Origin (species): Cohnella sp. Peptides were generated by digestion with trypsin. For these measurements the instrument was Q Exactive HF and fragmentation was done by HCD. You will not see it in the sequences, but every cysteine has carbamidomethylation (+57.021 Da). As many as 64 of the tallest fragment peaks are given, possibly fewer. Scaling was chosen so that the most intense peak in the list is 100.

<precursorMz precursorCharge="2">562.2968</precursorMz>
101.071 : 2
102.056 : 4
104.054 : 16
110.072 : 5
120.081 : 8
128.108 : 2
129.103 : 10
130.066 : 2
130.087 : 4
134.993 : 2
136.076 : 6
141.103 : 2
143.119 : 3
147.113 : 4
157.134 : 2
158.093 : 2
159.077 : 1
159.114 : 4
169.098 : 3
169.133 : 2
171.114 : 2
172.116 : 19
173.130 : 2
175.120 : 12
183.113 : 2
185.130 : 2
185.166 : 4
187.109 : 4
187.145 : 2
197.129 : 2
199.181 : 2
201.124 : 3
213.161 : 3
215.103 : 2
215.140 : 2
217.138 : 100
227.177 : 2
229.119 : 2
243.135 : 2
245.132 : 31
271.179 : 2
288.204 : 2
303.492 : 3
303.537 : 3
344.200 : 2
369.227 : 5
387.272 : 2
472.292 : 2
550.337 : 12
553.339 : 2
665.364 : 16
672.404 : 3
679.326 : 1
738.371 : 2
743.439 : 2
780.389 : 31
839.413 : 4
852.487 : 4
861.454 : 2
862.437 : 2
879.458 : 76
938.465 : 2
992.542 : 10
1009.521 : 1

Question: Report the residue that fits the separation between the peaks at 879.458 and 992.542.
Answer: gap=113.084; residue=leucine or isoleucine (L/I); residue mass=113.084

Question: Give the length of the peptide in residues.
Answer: Length: 9 residues.

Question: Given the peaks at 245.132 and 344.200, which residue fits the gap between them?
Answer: Delta = 99.068; match: valine (V) (residue mass 99.068).

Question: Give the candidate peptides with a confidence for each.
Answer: MIVDDYVLR
Probability: 99%

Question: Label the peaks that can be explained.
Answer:
imm(M)	104.054
imm(Y)	136.076
y1-NH3	158.093
y1	175.120
internal-IV-CO	185.166
internal-VD-CO	187.109
internal-IV	213.161
internal-VD	215.103
a2	217.138
b2	245.132
y2-NH3	271.179
y2	288.204
b3	344.200
y3	387.272
y4	550.337
y5	665.364
y6	780.389
y7-H2O	861.454
y7-NH3	862.437
y7	879.458
y8	992.542